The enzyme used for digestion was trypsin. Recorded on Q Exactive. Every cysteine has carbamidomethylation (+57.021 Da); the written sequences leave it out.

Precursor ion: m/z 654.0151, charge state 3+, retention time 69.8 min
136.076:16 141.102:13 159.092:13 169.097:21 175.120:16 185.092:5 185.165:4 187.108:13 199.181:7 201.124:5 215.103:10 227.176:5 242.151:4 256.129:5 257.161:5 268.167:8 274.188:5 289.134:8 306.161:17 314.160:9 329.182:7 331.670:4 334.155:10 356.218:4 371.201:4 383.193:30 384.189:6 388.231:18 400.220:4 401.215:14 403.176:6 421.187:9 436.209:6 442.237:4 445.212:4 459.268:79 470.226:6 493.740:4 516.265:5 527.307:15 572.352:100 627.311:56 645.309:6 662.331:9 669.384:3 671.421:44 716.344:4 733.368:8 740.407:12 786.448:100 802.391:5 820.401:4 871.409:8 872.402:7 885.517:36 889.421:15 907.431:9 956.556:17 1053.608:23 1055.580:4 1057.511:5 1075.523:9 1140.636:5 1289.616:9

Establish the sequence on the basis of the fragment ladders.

The neutral mass of the precursor (m/z 654.0151, 3+) is 1959.023 Da.

y ions in order from the C-terminus, measured from water plus a proton (19.018):
y1 175.120: +156.102 = R
y2 274.188: +99.068 = V
y3 388.231: +114.043 = N
y4 459.268: +71.037 = A
y5 572.352: +113.084 = L/I
y6 671.421: +99.069 = V
y7 786.448: +115.027 = D
y8 885.517: +99.069 = V
y9 956.556: +71.039 = A
y10 1053.608: +97.052 = P
y11 1140.636: +87.028 = S
From: last y ion; to: whole peptide (MH+); difference: 819.39 = a stretch that the mass alone does not identify

b series, read from the N-terminus, starting from a proton (1.007):
b2 334.155: +333.148 = perhaps F + W (order unknown)
b3 421.187: +87.032 = S
b5 662.331: +241.144 = perhaps L/I + Q (order unknown)
b6 733.368: +71.037 = A
b7 820.401: +87.033 = S
b8 907.431: +87.030 = S
b10 1075.523: +168.092 = perhaps A + P (order unknown)
b12 1289.616: +214.093 = perhaps D + V (order unknown)

From these steps alone: <gap 333.148>S<gap 241.144>ASSPAVDVLANVR. Leu and Ile weigh the same, so both are written L.

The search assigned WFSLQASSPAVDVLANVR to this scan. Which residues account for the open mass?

333.148 = WF (calculated 333.148)
241.144 = LQ (calculated 241.143)
Peptide mass: 1959.021 Da (calculated).

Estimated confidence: 99%
Peak annotations:
141.10,internal-PA-CO
159.09,imm. W
169.10,internal-PA
175.12,y1
185.09,internal-SP
187.11,internal-VD-CO
201.12,internal-SL
215.10,internal-VD
242.15,internal-LQ
256.13,internal-SPA
257.16,y2-NH3
268.17,internal-PAV
274.19,y2
306.16,a2
329.18,internal-SLQ
334.16,b2
371.20,y3-NH3
383.19,internal-PAVD
384.19,internal-PAVD 13C
388.23,y3
400.22,internal-SLQA
403.18,b3-H2O
421.19,b3
442.24,y4-NH3
459.27,y4
516.27,b4-H2O
527.31,y10++
572.35,y5
645.31,b5-NH3
662.33,b5
671.42,y6
716.34,b6-NH3
733.37,b6
786.45,y7
802.39,b7-H2O
820.40,b7
885.52,y8
889.42,b8-H2O
907.43,b8
956.56,y9
1053.61,y10
1057.51,b10-H2O
1075.52,b10
1140.64,y11
1289.62,b12